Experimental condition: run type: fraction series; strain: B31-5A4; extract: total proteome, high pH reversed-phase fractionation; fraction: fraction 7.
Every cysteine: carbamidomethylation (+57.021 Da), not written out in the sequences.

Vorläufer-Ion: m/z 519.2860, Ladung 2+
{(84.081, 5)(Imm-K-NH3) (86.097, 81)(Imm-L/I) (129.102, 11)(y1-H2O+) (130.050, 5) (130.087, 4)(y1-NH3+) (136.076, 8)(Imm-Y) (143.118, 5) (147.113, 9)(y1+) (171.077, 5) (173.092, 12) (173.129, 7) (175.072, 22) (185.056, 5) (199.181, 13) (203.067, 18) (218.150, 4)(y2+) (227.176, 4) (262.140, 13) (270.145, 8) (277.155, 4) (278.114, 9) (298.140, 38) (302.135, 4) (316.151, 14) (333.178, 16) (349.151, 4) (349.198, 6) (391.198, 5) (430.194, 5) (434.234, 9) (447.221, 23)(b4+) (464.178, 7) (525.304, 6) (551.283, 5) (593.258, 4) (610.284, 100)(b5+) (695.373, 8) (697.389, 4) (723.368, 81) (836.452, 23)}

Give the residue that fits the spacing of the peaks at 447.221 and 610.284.
They sit 163.063 apart, and that matches tyrosine (Y) (residue mass 163.063).

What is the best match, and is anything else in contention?
(ac)-IGSFYPLAK
Assignment confidence: 0.98

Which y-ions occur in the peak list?
y1 and y2.

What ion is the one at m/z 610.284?
m/z 610.284 is b5+: the first 5 residues (IGSFY), charge 1+.

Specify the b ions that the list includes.
b4 and b5.

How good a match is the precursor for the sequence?
Theory gives m/z 519.2869; the error is then -1.8 ppm.